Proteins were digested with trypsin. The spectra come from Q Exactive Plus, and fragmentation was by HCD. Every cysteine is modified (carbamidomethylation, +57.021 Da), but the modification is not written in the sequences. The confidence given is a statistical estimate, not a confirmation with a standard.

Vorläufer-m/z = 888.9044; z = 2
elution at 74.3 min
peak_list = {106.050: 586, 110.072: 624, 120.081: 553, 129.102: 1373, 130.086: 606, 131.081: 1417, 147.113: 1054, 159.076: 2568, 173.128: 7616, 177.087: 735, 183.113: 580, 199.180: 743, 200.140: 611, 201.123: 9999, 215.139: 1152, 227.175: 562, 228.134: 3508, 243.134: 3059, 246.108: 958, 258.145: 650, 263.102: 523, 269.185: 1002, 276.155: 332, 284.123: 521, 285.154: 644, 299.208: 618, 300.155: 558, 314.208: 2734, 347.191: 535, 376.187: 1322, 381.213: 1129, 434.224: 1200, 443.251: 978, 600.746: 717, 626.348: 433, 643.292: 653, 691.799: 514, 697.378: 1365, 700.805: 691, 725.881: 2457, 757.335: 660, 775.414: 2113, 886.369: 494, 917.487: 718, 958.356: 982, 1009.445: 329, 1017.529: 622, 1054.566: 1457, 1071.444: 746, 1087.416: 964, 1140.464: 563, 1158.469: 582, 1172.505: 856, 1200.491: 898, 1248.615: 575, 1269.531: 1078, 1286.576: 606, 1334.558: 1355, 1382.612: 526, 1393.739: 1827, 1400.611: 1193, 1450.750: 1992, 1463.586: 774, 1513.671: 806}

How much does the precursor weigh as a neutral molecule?
Computed: 1775.794 Da. Method: (m/z − 1.00728) × 2.

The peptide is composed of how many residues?
It contains 16 residues.

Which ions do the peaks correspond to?
106.050 [y1+ +S]; 177.087 [y2+ +A]; 1334.558 [y12+]; 1463.586 [y13+ +E]; 201.123 [b2+ +SL]; 314.208 [b3+ +L]; 443.251 [b4+ +E]; 1009.445 [b9+]; 1172.505 [b10+ +Y]; 1286.576 [b11+ +N]; 1400.611 [b12+ +N]; 700.805 [b12++]; 1513.671 [b13+ +L]; 757.335 [b13++]; 159.076 [y2-H2O+]; 246.108 [y3-H2O+]; 183.113 [b2-H2O+]; 1269.531 [b11-NH3+]; 1382.612 [b12-H2O+]; 691.799 [b12-H2O++]; 173.128 [a2+]; 199.180 [internal LL-CO]; 200.140 [internal NL-CO]; 215.139 [internal LE-CO]; 227.175 [internal LL]; 228.134 [internal NL]; 243.134 [internal LE]; 300.155 [internal LEG]; 110.072 [immonium H]

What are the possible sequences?
SLLEGQEDHYNNLSAS, probability 99%

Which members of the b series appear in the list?
b2, b3, b4, b9, b10, b11, b12 and b13.

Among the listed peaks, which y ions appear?
y1, y2, y12 and y13.

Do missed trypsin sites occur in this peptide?
Count: 0.

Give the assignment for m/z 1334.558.
The ion observed at m/z 1334.558 is y12+. It represents the last 12 residues (GQEDHYNNLSAS), charge 1+.